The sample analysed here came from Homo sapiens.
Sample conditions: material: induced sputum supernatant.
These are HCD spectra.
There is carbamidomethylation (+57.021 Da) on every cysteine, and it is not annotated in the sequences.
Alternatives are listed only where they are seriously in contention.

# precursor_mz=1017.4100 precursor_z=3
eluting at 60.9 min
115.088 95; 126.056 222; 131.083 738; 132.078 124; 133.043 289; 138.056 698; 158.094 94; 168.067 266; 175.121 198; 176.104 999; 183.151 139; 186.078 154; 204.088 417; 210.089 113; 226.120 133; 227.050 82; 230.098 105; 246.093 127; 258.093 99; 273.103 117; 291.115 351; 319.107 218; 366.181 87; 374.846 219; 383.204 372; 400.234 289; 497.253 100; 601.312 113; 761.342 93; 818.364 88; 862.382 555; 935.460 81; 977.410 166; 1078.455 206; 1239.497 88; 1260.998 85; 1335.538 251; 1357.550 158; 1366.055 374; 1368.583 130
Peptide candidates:
* RTCPLNM(+15.99)QHQECGSPCTDTCSNPQR 0.90
Formula: C116H188N42O45S5 | Monoisotopic mass: 3049.2317 Da | Mass error: -7.7 ppm | Bonds covered: 8 of 24 | Taxon: Homo sapiens | Precursor neutral mass: 3049.208 Da | Stretches of unproven order: R1-S14, P15-C16, S21-N22, P23-Q24
Marked peaks:
m/z 133.043: imm(C(cam))
m/z 158.094: y1-NH3+
m/z 175.121: y1+
m/z 383.204: y3-NH3+
m/z 400.234: y3+
m/z 497.253: y4-NH3+
m/z 601.312: y5+
m/z 761.342: y6+
m/z 862.382: y7+
m/z 977.410: y8+
m/z 1078.455: y9+
m/z 1335.538: y11+